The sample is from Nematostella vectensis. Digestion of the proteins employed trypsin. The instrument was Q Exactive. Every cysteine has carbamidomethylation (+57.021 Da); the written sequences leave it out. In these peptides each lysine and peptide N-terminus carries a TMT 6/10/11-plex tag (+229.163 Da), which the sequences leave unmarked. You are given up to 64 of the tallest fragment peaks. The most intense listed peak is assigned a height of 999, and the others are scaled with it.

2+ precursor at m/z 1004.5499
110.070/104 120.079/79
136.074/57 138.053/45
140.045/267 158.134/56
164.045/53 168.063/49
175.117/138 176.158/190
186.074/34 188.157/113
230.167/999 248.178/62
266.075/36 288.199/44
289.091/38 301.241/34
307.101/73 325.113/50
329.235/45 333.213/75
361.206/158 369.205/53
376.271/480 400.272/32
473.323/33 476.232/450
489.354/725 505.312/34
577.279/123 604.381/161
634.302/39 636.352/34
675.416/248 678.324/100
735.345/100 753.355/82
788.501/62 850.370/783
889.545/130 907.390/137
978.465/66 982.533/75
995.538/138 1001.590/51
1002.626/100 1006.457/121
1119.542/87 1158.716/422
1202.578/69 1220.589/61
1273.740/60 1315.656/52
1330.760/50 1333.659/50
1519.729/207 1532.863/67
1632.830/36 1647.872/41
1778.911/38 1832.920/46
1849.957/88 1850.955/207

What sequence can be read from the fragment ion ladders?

Precursor m/z 1004.5499 at 2+ works out to 2007.085 Da neutral mass.

Series: y; read from: C-terminus; start: water plus a proton (19.018):
y1 376.271: +357.253 = K(+229.16)
y2 489.354: +113.083 = L/I
y3 604.381: +115.027 = D
y4 675.416: +71.035 = A
y5 788.501: +113.085 = L/I
y6 889.545: +101.044 = T
y7 1002.626: +113.081 = L/I
y 1158.716: +156.090 = a gap, perhaps R, or G + V
y 1273.740: +115.024 = D
y 1330.760: +57.020 = G
y 1532.863: +202.103 = possibly T + T
y 1647.872: +115.009 = D
From the end of the y ladder to the whole peptide (MH+): 360.22 = M with the terminal +229.16

b series | from N-terminus | start H+ (1.007):
b1 361.206: +360.199 = M with the terminal +229.16
b2 476.232: +115.026 = D
b3 577.279: +101.047 = T
b4 678.324: +101.045 = T
b5 735.345: +57.021 = G
b6 850.370: +115.025 = D
b7 907.390: +57.020 = G
b8 1006.457: +99.067 = V
b9 1119.542: +113.085 = L/I
b10 1220.589: +101.047 = T
b11 1333.659: +113.070 = L/I
b 1519.729: +186.070 = a gap, perhaps W, or A + D, or E + G
Subtracting water and the last b ion from MH+: 470.35 = a gap, perhaps K(+229.16) + L/I

The sequence assigned to this spectrum is MDTTGDGVITIADLK, and its computed mass is 2007.096 Da. The ladders do not distinguish L from I.

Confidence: very strong
Annotated peaks: 230.17 intact tag, 333.21 a1, 361.21 b1, 376.27 y1, 476.23 b2, 489.35 y2, 577.28 b3, 604.38 y3, 675.42 y4, 678.32 b4, 735.35 b5, 788.50 y5, 850.37 b6, 889.55 y6, 907.39 b7, 978.47 a8, 995.54 p-18^2, 1002.63 y7, 1006.46 b8, 1119.54 b9, 1158.72 y9, 1202.58 b10-18, 1220.59 b10, 1273.74 y10, 1315.66 b11-18, 1330.76 y11, 1333.66 b11, 1519.73 b13, 1532.86 y13, 1647.87 y14